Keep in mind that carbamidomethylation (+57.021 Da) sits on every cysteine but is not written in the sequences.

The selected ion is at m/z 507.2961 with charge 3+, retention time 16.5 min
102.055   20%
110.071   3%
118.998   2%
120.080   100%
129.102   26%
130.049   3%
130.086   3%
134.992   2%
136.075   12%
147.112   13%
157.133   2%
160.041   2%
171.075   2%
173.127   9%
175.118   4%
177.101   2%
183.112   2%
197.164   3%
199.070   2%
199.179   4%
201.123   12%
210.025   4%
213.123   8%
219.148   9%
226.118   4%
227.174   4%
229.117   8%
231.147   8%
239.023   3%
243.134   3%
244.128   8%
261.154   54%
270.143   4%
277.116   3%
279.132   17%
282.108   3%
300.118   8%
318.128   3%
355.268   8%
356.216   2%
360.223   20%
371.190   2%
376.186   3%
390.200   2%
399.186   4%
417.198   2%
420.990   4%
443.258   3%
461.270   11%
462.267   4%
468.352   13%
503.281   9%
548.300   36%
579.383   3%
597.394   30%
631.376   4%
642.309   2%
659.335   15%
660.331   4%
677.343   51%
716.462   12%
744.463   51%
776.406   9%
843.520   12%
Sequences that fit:
  KLLLEFVESTVNK 99%
Modified residues: none
Formula: C70H118N16O21
Theoretical neutral mass: 1518.8657 Da
Precursor mass error: +0.5 ppm
Matched intensity: 80%
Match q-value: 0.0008
Organism: Dictyostelium discoideum
Measured neutral mass: 1518.866 Da
Order not fixed by the main ion series: K1-L3
Interpreted peaks: {"Imm-F": 120.080, "y2": 261.154, "y6": 677.343, "b6": 744.463, "y5": 548.300, "b5": 597.394, "y1-18": 129.102, "y3": 360.223, "Imm-E": 102.055, "y6-18": 659.335, "b4": 468.352, "y1": 147.112, "internal-TV": 201.123, "a6": 716.462, "y4": 461.270, "internal-TV-28": 173.127, "internal-LLEF": 503.281, "y7": 776.406, "internal-EST-18": 300.118, "internal-VE": 229.117, "b3": 355.268, "y2-17": 244.128, "internal-LL": 227.174, "internal-LL-28": 199.179, "internal-EFV": 376.186, "b5-18": 579.383, "internal-EST": 318.128, "y1-17": 130.086, "internal-LE": 243.134, "internal-EF": 277.116, "y4-18": 443.258, "internal-TV-18": 183.112, "internal-VEST": 417.198, "internal-LLE": 356.216, "internal-LEF": 390.200}

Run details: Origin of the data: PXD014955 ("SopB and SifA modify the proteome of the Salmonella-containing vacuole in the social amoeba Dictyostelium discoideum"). Species listed for the study: Dictyostelium discoideum and Salmonella enterica subsp. enterica serovar Typhimurium str. 14028S. Proteolysis was carried out with trypsin. The spectra come from Q Exactive, and fragmentation was by HCD.